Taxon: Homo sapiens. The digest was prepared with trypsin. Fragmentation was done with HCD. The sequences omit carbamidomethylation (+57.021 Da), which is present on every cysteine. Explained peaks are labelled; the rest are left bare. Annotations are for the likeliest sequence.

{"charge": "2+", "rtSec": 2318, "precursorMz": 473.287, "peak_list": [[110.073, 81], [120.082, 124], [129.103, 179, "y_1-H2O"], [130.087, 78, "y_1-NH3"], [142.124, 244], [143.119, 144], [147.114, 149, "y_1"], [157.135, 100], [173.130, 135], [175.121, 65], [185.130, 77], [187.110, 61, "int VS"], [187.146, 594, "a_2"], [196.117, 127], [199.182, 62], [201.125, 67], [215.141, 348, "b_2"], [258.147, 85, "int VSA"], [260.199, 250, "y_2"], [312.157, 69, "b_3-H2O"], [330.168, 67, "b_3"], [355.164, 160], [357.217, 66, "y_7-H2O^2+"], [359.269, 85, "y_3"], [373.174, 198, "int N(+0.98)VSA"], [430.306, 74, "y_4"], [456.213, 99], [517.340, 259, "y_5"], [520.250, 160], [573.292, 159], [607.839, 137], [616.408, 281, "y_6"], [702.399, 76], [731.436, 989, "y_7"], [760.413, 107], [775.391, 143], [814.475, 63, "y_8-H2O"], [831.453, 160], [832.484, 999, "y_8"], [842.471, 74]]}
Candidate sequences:
#1 ITN(+0.98)VSAVIK: 99%
PTMs: deamidation on N3
Molecular formula: C42H76N10O14
Theoretical neutral mass: 944.5542 Da